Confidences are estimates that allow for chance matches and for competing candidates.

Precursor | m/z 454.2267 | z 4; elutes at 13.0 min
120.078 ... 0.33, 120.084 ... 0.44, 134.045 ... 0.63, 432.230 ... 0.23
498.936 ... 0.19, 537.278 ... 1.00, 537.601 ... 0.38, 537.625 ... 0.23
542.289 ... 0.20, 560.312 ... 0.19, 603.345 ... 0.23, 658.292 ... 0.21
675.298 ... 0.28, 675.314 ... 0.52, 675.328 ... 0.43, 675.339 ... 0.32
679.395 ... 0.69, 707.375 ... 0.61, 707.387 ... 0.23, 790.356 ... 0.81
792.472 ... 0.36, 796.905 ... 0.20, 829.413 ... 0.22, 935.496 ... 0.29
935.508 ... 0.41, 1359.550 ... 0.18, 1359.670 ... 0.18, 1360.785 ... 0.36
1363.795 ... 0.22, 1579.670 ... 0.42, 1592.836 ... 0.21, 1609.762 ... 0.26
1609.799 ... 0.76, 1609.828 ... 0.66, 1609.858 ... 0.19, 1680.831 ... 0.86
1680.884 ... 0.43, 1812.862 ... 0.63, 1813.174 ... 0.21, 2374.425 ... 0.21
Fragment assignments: 134.045: y1 +D; 560.312: b5; 707.387: b6 +F; 935.496: b8 +LD; 498.936: b12^3; 1609.799: b13 +D; 537.278: b13^3; 1680.831: b14 +A; 675.339: b11-NH3^2; 796.905: b13-NH3^2; 120.078: immonium F
Best candidate: RKTSSFLDQRFQDAD (good)
Calculated monoisotopic mass: 1812.8755 Da | Mass error: +1.2 ppm | Bonds covered: 6 of 14 | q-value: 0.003 | Observed mass: 1812.878 Da | Order not fixed by the main ion series: R1-S5, L7-D8, Q9-Q12

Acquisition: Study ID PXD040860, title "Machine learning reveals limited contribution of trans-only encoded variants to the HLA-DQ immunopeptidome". The analysed material came from Homo sapiens. The sample: run type: fraction series; material: HLA-homozygous B lymphoblastoid cells; medium: RPMI with 15% fetal bovine serum and sodium pyruvate; extract: HLA-DQ-bound peptides (SPVL3 antibody affinity eluate); fraction: RP-HPLC fraction 19. Sample preparation did not include digestion with a protease. Mass spectrometer: TripleTOF 5600.